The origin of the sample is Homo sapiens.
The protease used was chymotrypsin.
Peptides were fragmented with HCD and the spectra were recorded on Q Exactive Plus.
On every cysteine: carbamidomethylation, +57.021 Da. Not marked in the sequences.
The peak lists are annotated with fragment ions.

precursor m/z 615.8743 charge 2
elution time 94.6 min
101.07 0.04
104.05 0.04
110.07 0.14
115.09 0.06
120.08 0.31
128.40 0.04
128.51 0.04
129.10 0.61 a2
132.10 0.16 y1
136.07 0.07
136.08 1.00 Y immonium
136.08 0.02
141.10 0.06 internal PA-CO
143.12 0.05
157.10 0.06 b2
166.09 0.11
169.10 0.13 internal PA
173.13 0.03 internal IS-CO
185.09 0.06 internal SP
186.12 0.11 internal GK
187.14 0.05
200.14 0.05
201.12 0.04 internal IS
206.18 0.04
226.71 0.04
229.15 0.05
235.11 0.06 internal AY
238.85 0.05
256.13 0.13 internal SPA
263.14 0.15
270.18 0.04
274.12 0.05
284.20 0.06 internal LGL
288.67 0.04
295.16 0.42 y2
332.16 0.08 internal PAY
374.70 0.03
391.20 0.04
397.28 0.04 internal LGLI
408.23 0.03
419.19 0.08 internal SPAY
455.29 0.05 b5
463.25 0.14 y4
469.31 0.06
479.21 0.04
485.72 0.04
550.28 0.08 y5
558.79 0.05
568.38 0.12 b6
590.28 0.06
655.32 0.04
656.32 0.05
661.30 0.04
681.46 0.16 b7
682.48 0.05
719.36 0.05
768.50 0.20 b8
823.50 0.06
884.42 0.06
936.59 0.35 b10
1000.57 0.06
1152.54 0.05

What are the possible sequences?
VGKLGLISPAYL, 0.99

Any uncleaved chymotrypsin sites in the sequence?
Yes, 3; the enzyme did not cut after L4, L6 and Y11.

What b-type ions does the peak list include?
b2, b5, b6, b7, b8 and b10.

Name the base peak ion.
That peak, m/z 136.08, is Y immonium: the immonium ion of tyrosine.

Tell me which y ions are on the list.
y1, y2, y4 and y5.